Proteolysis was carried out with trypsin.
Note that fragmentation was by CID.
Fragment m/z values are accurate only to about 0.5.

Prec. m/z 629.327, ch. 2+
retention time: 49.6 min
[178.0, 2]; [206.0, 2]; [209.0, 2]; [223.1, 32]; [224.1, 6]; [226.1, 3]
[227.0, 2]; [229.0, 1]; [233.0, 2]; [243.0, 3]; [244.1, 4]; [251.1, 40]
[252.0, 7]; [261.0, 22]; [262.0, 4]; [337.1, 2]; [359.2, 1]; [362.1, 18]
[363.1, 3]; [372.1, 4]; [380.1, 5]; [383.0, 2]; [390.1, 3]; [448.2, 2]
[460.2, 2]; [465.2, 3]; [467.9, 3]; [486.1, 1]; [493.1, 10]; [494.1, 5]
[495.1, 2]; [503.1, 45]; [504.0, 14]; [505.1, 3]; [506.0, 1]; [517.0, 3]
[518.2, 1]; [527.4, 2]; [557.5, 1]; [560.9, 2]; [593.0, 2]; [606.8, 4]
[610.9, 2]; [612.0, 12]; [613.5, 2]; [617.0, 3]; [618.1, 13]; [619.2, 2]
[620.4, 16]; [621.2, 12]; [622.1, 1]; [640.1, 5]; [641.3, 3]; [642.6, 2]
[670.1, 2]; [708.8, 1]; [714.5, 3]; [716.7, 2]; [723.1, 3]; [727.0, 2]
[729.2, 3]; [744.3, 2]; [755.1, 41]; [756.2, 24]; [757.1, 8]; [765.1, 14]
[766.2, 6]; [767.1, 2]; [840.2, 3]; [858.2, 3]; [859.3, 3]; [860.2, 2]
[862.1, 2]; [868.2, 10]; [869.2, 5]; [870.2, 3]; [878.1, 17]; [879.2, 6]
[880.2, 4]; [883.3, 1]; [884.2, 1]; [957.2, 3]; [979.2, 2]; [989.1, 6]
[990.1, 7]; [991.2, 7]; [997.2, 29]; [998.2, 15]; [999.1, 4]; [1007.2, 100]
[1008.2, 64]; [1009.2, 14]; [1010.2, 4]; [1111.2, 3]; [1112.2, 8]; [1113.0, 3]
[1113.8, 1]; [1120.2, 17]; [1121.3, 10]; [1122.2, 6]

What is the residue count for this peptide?
Peptide length = 10 residues.

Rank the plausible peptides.
- HIELFDLENK	confident

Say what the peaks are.
223.1 a2
243.0 y2-H2O
251.1 b2
261.0 y2
362.1 b3-H2O
363.1 b3-H2O M+1
380.1 b3
390.1 y3
465.2 a4
493.1 b4
503.1 y4
504.0 y4 M+1
618.1 y5
619.2 y5 M+1
620.4 precursor-H2O^2+
640.1 b5
641.3 b5 M+1
755.1 b6
756.2 b6 M+1
765.1 y6
766.2 y6 M+1
868.2 b7
869.2 b7 M+1
878.1 y7
879.2 y7 M+1
979.2 b8-H2O
997.2 b8
998.2 b8 M+1
1007.2 y8
1008.2 y8 M+1
1120.2 y9
1121.3 y9 M+1

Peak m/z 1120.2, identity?
The annotation at m/z 1120.2 is y9, which stands for the last 9 residues (IELFDLENK), charge 1+.

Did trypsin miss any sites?
Missed cleavages: none.

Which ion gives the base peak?
The signal at m/z 1007.2 corresponds to y8, namely the last 8 residues (ELFDLENK), charge 1+.

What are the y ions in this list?
y2, y3, y4, y5, y6, y7, y8 and y9.